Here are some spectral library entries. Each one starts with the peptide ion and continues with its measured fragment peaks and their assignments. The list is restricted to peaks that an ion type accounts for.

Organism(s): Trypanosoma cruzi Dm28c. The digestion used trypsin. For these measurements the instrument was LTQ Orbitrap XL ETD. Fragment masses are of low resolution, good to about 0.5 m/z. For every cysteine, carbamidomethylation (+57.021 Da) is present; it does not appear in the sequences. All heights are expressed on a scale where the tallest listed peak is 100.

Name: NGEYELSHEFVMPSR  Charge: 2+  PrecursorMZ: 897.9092
342.3 20 y3-NH3
359.2 47 y3
490.3 89 y4
491.3 29 y4 M+1
589.4 19 y5
593.4 19 b5
736.5 59 y6
737.5 17 y6 M+1
767.6 16 b13++
841.2 19 y14++
865.5 72 y7
912.5 21 b8-H2O
930.5 26 b8
1002.5 78 y8
1003.6 36 y8 M+1
1042.6 15 b9-NH3
1059.4 26 b9
1089.6 100 y9
1090.6 73 y9 M+1
1202.7 62 y10
1203.7 24 y10 M+1
1288.6 21 b11-NH3
1289.6 19 b11-NH3 M+1
1305.6 70 b11
1306.6 23 b11 M+1
1331.7 42 y11
1436.7 36 b12
Confidence: 99%

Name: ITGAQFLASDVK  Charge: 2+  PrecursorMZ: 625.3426
215.2 19 b2
246.1 12 y2
343.2 12 b4
448.3 44 y4
454.2 18 b5-NH3
471.2 94 b5
472.2 34 b5 M+1
519.3 55 y5
568.8 60 y11++
590.3 19 a6
632.5 31 y6
731.4 14 b7
779.4 54 y7
780.5 24 y7 M+1
907.5 42 y8
908.5 14 y8 M+1
1004.6 14 b10
1035.5 100 y10
1036.5 44 y10 M+1
1136.6 13 y11
Confidence: 99%

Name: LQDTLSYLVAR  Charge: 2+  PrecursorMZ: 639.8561
440.2 37 b4-H2O
458.3 100 b4 or y4
583.3 48 y10++
708.5 82 y6
821.6 49 y7
1037.6 54 y9
Confidence: 98%